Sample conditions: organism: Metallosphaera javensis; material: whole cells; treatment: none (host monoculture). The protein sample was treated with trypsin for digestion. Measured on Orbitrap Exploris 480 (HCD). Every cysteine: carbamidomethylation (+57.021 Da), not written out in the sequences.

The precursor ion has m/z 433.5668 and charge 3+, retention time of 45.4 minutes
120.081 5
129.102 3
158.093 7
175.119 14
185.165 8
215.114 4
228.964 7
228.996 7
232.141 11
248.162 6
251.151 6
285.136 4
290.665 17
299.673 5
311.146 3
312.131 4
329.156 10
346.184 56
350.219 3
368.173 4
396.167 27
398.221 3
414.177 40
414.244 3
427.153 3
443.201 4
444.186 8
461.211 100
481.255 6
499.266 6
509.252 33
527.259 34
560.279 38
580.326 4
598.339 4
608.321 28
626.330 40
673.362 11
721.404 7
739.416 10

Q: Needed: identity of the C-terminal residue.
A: Arginine [R].

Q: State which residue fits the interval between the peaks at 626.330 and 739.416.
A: The gap comes to 113.086. The residue that fits is leucine or isoleucine (L/I), residue mass 113.084.

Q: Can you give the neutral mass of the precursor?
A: Multiplying (m/z − 1.00728) by 3 gives a neutral mass of 1297.679 Da.

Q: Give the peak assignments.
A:
y1 175.12
y2 232.14
y3 346.18
y4 461.21
y5 560.28
y6 673.36
b3 414.18
b4 527.26
b5 626.33
b6 739.42
y1-NH3 158.09
y2-NH3 215.11
y3-NH3 329.16
y4-H2O 443.20
y4-NH3 444.19
b3-H2O 396.17
b4-H2O 509.25
b5-H2O 608.32
b6-H2O 721.40
a4 499.27
a5 598.34
internal-HL 251.15
internal-FH 285.14
internal-HLV 350.22
internal-FHL 398.22
imm. F 120.08

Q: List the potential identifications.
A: EFHLVLVDNGR
Confidence in the match: firm, 99%

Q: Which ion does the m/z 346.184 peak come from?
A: At m/z 346.184 the ion is y3, which denotes the last 3 residues (NGR), charge 1+.

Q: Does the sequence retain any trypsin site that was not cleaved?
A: No site was missed.

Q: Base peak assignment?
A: Peak m/z 461.211 -> y4: the last 4 residues (DNGR), charge 1+.

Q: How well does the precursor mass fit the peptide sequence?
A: The mass error is +0.5 ppm, as the calculated m/z is 433.5666.